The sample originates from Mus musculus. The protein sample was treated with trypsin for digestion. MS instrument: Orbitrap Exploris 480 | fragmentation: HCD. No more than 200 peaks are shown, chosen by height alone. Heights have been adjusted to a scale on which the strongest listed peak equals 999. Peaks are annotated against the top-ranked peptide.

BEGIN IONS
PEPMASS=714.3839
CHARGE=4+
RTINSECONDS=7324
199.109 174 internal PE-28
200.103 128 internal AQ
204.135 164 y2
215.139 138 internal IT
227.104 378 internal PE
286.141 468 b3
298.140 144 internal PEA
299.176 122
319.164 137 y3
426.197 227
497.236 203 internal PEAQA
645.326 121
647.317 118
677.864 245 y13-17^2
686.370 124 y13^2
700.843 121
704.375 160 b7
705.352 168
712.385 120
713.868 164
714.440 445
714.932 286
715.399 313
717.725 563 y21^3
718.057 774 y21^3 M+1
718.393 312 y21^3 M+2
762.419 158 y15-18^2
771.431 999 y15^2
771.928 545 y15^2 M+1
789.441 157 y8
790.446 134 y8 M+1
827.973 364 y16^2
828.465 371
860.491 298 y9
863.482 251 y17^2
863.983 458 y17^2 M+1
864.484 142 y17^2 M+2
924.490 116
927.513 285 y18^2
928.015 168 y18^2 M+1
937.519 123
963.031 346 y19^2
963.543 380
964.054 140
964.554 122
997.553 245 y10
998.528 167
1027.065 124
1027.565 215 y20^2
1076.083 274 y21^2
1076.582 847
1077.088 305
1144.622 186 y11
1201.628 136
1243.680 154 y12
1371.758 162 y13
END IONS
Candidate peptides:
1. GVEITGFPEAQALGLQVFHAGTALKDGK (confident)
Modifications: none; Calculated mass: 2853.5025 Da; Precursor error: +1.4 ppm; Intensity explained: 66%; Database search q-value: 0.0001; Stretches of unproven order: G1-E3, I4-F7, G14-L15, G21-K25, G27-K28